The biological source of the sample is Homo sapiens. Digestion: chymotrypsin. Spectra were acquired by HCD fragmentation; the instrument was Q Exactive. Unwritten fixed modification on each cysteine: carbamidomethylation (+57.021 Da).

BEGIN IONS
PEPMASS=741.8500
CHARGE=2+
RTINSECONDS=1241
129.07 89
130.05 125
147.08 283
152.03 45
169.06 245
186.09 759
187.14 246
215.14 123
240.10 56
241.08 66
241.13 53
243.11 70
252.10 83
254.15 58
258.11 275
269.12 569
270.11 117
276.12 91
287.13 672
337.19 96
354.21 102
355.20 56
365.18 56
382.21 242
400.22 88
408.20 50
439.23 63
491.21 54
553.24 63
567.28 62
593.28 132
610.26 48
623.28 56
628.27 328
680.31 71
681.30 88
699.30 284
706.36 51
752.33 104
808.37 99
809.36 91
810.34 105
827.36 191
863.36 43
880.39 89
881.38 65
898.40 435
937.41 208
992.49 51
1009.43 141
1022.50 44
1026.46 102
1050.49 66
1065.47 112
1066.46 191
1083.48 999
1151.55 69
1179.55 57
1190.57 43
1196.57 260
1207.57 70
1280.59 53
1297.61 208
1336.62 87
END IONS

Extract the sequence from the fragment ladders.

Precursor m/z = 741.8500, charge = 2+, neutral mass = 1481.685 Da.

y ladder, read from the C-terminal end, beginning with water plus a proton (19.018):
y1 147.08: +128.06 = Q
y2 276.12: +129.04 = E
y4 491.21: +215.09 = possibly N + T, or Q + S (order not shown)
y5 628.27: +137.06 = H
y6 699.30: +71.03 = A
y7 827.36: +128.06 = Q
y8 898.40: +71.04 = A
y9 1026.46: +128.06 = Q
y10 1083.48: +57.02 = G
y11 1196.57: +113.09 = L/I
y12 1297.61: +101.04 = T
Intact peptide (MH+) less the final y ion: 185.08 = possibly A + N, or G + Q (order not shown)

With a proton (1.007) as the starting point, the b ladder from the N-terminus reads:
b2 186.09: +185.08 = possibly A + N, or G + Q (order not shown)
b3 287.13: +101.04 = T
b4 400.22: +113.09 = L/I
b? 992.49: +592.27 = a gap of unknown composition
b? 1207.57: +215.08 = possibly N + T, or Q + S (order not shown)
b? 1336.62: +129.05 = E
The last b ion falls 128.06 short of MH+ minus water, which corresponds to Q

That gives {185.08}TLGQAQAH{215.08}EQ; these steps do not settle the rest. L stands for leucine or isoleucine, which have the same mass.

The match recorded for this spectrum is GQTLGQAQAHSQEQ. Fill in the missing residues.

Gap 185.08 -> GQ (185.080)
Gap 215.08 -> SQ (215.091)
The whole peptide comes to 1481.686 Da, against 1481.685 measured.

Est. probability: 99%
Peak assignments:
- y10, 1083.48
- b2, 186.09
- b3, 287.13
- b3-H2O, 269.12
- y8, 898.40
- y5, 628.27
- y6, 699.30
- y1, 147.08
- y2-H2O, 258.11
- y11, 1196.57
- internal-TL-CO, 187.14
- b2-NH3, 169.06
- b4-H2O, 382.21
- y12, 1297.61
- y10-NH3, 1066.46
- y7, 827.36
- y9-NH3, 1009.43
- y1-NH3, 130.05
- internal-TL, 215.14
- b3-NH3, 270.11
- y10-H2O, 1065.47
- y7-NH3, 810.34
- y9, 1026.46
- y7-H2O, 809.36
- y2, 276.12
- y8-H2O, 880.39
- y1-H2O, 129.07
- y6-H2O, 681.30
- b4, 400.22
- b13, 1336.62
- b12, 1207.57
- y8-NH3, 881.38
- b5-H2O, 439.23
- b6-H2O, 567.28
- y11-NH3, 1179.55
- y4, 491.21
- y12-NH3, 1280.59
- b10, 992.49
- internal-AQAH, 408.20
- y5-H2O, 610.26